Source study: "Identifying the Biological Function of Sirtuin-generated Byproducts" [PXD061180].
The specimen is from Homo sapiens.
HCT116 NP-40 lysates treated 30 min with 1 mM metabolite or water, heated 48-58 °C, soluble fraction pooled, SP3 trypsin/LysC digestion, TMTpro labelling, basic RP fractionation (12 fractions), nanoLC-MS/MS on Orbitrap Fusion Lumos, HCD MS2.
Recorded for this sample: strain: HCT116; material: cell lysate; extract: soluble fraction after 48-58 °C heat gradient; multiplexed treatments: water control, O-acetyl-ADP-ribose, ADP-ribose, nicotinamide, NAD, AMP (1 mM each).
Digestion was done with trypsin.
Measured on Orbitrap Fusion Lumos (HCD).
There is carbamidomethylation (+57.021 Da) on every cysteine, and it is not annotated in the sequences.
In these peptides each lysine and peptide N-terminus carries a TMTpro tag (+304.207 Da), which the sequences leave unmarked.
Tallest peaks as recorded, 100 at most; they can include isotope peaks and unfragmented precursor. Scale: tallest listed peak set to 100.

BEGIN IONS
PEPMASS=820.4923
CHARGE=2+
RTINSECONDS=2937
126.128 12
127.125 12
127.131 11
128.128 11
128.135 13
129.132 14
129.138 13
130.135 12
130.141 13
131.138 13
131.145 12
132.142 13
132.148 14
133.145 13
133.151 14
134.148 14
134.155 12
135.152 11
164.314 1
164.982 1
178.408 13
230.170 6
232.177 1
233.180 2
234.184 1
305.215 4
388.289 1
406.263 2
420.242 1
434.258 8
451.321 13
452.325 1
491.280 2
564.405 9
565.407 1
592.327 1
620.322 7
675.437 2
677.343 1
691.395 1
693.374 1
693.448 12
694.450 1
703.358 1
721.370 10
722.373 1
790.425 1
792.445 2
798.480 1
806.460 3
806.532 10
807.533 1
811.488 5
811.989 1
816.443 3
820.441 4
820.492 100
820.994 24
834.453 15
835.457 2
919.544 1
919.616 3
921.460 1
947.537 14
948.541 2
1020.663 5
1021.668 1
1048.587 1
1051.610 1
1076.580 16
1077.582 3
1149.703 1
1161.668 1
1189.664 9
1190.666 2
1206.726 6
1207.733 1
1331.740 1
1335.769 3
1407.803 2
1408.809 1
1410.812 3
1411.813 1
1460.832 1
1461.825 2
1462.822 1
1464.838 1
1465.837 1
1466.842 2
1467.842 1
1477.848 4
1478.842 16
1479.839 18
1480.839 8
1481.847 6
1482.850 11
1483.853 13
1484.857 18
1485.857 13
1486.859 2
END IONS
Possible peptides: {"EGETIIELK": "99%"}
Elemental formula: C61[13C]14H128N12[15N]4O23
Theoretical neutral mass: 1638.9689 Da
Explained intensity: 76%
Bonds covered: 8 of 8
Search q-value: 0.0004
Source protein: Leukocyte surface antigen CD47 (CD47, Q08722)
Position in protein: 122-130
Protein's organism: Homo sapiens
Observed mass: 1638.970 Da
Order not shown by the fragments: none
Annotated peaks: reporter ion (126.128), reporter ion (127.125), reporter ion (127.131), reporter ion (128.128), reporter ion (128.135), reporter ion (129.132), reporter ion (129.138), reporter ion (130.135), reporter ion (130.141), reporter ion (131.138), reporter ion (131.145), reporter ion (132.142), reporter ion (132.148), reporter ion (133.145), reporter ion (133.151), reporter ion (134.148), reporter ion (134.155), reporter ion (135.152), tag ion (305.215), a1 (406.263), b1 (434.258), y1 (451.321), y1 isotope (452.325), b2 (491.280), y2 (564.405), y2 isotope (565.407), a3 (592.327), b3 (620.322), y3-H2O (675.437), a4 (693.374), y3 (693.448), y3 isotope (694.450), b4-H2O (703.358), b4 (721.370), b4 isotope (722.373), a5 (806.460), y4 (806.532), y4 isotope (807.533), precursor-H2O 2+ (811.488), precursor-H2O 2+ isotope (811.989), b5-H2O (816.443), precursor 2+ (820.492), precursor 2+ isotope (820.994), b5 (834.453), b5 isotope (835.457), a6 (919.544), y5 (919.616), b6 (947.537), b6 isotope (948.541), y6 (1020.663), y6 isotope (1021.668), a7 (1048.587), b7 (1076.580), b7 isotope (1077.582), y7 (1149.703), a8 (1161.668), b8 (1189.664), b8 isotope (1190.666), y8 (1206.726), y8 isotope (1207.733)